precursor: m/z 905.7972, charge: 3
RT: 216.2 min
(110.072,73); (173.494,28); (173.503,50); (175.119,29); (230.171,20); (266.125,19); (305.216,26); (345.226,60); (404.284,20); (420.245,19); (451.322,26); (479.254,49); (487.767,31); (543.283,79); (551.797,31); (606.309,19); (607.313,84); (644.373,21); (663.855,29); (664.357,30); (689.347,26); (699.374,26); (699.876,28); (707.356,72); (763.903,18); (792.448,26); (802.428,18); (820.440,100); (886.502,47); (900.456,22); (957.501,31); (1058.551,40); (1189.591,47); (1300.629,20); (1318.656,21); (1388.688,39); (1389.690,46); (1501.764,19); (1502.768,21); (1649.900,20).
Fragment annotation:
110.072  H immonium
175.119  y(1)
266.125  int HQ
305.216  cleaved tag
345.226  y(3)
420.245  b(1)
479.254  b(6)^2+
543.283  b(7)^2+
606.309  b(3)
607.313  b(8)^2+
644.373  y(6)
663.855  b(9)^2+
664.357  b(9)^2+ iso1
689.347  b(4)-H2O
699.374  b(10)^2+
699.876  b(10)^2+ iso1
707.356  b(4)
792.448  a(5)
802.428  b(5)-H2O
820.440  b(5)
886.502  y(8)
957.501  b(6)
1058.551  y(10)
1189.591  y(11)
1300.629  y(12)-NH3
1388.688  y(13)
1389.690  y(13) iso1
1501.764  y(14)
1502.768  y(14) iso1
First choice: [+304.2071]-DGETIHQQLAQMGDLEAIDVAR picked at isotope +1 (probable, 85%)
Modified residues: a TMTpro tag on the N-terminus; Elemental formula: C108[13C]7H189N31[15N]2O40S; Explained intensity: 80%; Bonds covered: 15 of 21; Species: Mus musculus; Observed mass: 2714.370 Da (M+1 peak)

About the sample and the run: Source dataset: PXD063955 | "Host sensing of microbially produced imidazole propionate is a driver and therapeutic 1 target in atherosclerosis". Sample from Mus musculus. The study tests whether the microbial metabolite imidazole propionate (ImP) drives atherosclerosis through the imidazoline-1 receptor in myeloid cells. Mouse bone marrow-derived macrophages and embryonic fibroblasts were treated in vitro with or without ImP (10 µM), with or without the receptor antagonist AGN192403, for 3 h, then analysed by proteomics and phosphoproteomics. Digest: trypsin. The measurements used Orbitrap Fusion as the mass spectrometer and HCD for fragmentation.